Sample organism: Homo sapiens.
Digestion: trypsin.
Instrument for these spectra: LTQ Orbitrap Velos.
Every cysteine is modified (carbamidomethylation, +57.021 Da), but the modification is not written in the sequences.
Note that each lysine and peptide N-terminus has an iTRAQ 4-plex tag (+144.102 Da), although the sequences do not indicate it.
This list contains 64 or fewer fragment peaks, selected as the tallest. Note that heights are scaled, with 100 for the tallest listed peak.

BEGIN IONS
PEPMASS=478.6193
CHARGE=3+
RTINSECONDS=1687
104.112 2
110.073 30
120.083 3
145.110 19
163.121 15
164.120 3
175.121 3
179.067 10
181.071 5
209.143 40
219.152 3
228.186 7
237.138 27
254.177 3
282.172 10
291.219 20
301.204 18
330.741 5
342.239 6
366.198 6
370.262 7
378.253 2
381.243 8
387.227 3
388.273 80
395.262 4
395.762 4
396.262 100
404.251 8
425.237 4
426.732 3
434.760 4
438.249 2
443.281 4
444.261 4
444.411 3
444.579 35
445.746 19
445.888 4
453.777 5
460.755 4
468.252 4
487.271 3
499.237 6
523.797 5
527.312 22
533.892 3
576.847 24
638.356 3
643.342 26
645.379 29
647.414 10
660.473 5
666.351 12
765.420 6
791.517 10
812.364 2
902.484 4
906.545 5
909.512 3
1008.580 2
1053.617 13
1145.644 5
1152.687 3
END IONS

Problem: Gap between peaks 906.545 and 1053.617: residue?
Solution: The difference is 147.072, which corresponds to phenylalanine (F), residue mass 147.068.

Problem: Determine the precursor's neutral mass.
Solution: 1432.836 Da, from (m/z − 1.00728) × 3.

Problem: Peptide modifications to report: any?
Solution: No, there is none to report.

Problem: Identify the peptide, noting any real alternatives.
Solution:
1) HVFDMKPK - good, 90%

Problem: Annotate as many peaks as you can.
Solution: imm. H at 110.073 | imm. F at 120.083 | tag ion at 145.110 | a1 at 254.177 | b1 at 282.172 | y1 at 291.219 | y3^2 at 330.741 | y2-H2O at 370.262 | b2 at 381.243 | y2 at 388.273 | y4^2 at 396.262 | int. MK at 404.251 | y5^2 at 453.777 | b6^2 at 523.797 | y6^2 at 527.312 | y7^2 at 576.847 | b4 at 643.342 | y3 at 660.473 | int. FDMK at 666.351 | y4 at 791.517 | y5 at 906.545 | y6 at 1053.617 | y7 at 1152.687

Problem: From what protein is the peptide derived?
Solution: GTP-binding protein 4 (GTPBP4, Q9BZE4), residues 612 to 619.

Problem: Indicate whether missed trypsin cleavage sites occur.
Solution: Zero missed sites.

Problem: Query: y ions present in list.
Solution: y1, y2, y3, y4, y5, y6 and y7.